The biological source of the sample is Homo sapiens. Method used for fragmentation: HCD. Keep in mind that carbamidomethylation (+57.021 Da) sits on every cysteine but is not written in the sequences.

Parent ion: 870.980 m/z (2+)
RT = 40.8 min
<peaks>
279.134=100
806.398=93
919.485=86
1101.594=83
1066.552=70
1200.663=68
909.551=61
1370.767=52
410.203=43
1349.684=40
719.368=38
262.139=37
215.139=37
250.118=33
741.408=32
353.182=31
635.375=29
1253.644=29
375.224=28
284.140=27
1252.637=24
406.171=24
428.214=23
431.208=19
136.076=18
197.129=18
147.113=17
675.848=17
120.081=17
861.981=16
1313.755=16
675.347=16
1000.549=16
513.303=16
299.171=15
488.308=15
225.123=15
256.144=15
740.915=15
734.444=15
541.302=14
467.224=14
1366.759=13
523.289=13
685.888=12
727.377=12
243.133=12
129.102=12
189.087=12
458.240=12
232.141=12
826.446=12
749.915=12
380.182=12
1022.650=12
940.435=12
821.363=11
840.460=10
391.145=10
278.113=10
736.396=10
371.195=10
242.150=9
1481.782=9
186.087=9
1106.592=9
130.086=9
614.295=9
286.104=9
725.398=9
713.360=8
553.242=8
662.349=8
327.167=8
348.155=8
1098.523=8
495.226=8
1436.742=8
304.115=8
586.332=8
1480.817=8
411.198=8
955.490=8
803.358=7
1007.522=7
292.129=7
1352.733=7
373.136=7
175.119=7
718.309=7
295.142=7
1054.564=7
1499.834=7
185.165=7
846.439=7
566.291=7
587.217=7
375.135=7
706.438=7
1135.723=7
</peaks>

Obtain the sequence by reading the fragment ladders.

The 2+ precursor ion, m/z 870.980, has neutral mass 1739.945 Da.

Here is the y series, read from the C-terminus and starting from water plus a proton (19.018):
y1 147.113: +128.095 = K
y2 262.139: +115.026 = D
y3 375.224: +113.085 = L/I
y4 488.308: +113.084 = L/I
y5 635.375: +147.067 = F
y6 734.444: +99.069 = V
y8 1000.549: +266.105 = possibly E + H (order not shown)
y9 1101.594: +101.045 = T
y10 1200.663: +99.069 = V
y11 1313.755: +113.092 = L/I
y12 1370.767: +57.012 = G
Interval from the last y ion to the full peptide (MH+): 370.19 = a gap, not read here

From the N-terminus, the b series, with one proton (1.007) as its origin:
b2 243.133: +242.126 = possibly E + L/I, or K + N (order not shown)
b3 371.195: +128.062 = Q
b4 428.214: +57.019 = G
b5 541.302: +113.088 = L/I
b7 741.408: +200.106 = possibly L/I + S, or T + V (order not shown)
b9 1007.522: +266.114 = possibly E + H (order not shown)
b10 1106.592: +99.070 = V
b11 1253.644: +147.052 = F

From these steps alone: [gap 242.126]QGLVT[gap 266.114]VFLLDK. Any L could be I.

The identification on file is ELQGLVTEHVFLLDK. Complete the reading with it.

The gap of 242.126 is EL, calculated 242.127.
The gap of 266.114 is EH, calculated 266.102.
Whole peptide: calculated 1739.946 Da, measured 1739.945.

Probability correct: 99%
Matched peaks:
ion	m/z
y1	147.113
y2	262.139
y3	375.224
y4	488.308
y5	635.375
y6	734.444
y8	1000.549
y9	1101.594
y10	1200.663
y11	1313.755
y12	1370.767
y12^2+	685.888
y13^2+	749.915
b2	243.133
b3	371.195
b4	428.214
b5	541.302
b7	741.408
b9	1007.522
b10	1106.592
b11	1253.644
y1-H2O	129.102
y1-NH3	130.086
y13-H2O	1480.817
y13-NH3	1481.782
y13-H2O^2+	740.915
b2-H2O	225.123
b3-H2O	353.182
b4-H2O	410.203
b5-H2O	523.289
a2	215.139
a5	513.303
precursor-H2O^2+	861.981
int(QG)	186.087
int(LQ)	242.150
int(LQG)	299.171
int(VTEH)	467.224
imm F	120.081